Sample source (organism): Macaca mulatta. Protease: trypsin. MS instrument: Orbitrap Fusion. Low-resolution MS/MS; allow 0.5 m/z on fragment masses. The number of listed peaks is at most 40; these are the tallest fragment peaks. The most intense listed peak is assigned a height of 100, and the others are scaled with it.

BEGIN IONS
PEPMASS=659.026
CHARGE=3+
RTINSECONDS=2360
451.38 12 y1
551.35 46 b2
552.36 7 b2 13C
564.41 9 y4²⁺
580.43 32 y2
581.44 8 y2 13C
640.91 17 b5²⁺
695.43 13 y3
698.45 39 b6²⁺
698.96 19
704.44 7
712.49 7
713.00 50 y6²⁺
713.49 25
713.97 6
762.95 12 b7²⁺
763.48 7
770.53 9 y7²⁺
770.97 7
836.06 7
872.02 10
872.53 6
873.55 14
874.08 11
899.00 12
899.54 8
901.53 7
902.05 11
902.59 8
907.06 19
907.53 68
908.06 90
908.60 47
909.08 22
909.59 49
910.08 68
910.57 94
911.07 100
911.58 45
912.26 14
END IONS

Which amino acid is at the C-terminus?
The residue is lysine (K).

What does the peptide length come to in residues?
A total of 8 residues.

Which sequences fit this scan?
[TMTpro]-MDC[Carbamidomethyl]HK[TMTpro]DEK[TMTpro]
Est. probability: 99%

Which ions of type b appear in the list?
b2, b5, b6 and b7.

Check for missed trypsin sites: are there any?
1, C-terminal to K5.

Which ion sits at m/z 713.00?
m/z 713.00 = y6²⁺; the last 6 residues (CHKDEK), charge 2+.